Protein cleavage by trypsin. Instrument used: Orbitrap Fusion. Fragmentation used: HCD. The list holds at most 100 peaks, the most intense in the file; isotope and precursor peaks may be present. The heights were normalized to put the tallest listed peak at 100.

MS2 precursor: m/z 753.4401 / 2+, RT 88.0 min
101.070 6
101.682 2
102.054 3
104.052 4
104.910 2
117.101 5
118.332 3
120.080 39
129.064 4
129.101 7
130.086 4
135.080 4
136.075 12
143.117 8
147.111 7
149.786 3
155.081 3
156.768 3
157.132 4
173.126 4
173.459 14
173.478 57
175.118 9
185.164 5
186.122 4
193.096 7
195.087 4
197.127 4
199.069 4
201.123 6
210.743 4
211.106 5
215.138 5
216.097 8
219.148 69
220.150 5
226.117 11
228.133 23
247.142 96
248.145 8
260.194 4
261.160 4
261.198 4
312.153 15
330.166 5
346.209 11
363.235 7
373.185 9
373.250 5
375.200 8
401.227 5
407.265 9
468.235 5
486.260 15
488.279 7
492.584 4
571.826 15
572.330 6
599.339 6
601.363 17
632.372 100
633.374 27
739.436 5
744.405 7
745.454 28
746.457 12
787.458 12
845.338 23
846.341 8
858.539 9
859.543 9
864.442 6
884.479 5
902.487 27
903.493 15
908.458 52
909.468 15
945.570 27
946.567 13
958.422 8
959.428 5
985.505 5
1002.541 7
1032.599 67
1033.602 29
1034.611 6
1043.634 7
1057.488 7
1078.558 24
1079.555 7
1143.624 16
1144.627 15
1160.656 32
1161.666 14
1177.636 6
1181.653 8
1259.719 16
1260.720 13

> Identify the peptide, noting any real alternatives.
VFVQSSILPQFLK
Chance of being right: 99%
Alternatives: none

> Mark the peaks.
101.07: immonium Q
120.08: immonium F
129.10: y1-H2O+
130.09: y1-NH3+
147.11: y1+
173.13: internal SI-CO
201.12: internal SI
216.10: internal QS
219.15: a2+
220.15: a2+ 13C
226.12: internal PQ
228.13: internal VQ
247.14: b2+
248.15: b2+ 13C
260.19: y2+
346.21: b3+
373.19: internal PQF
375.20: internal FVQ
407.27: y3+
571.83: y10-H2O++
572.33: y10-H2O++ 13C
632.37: y5+
633.37: y5+ 13C
745.45: y6+
746.46: y6+ 13C
858.54: y7+
859.54: y7+ 13C
945.57: y8+
946.57: y8+ 13C
1032.60: y9+
1033.60: y9+ 13C
1034.61: y9+ 13C2
1143.62: y10-NH3+
1144.63: y10-NH3+ 13C
1160.66: y10+
1161.67: y10+ 13C
1259.72: y11+
1260.72: y11+ 13C

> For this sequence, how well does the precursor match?
The m/z should be 753.4400 in theory, so the error is +0.2 ppm.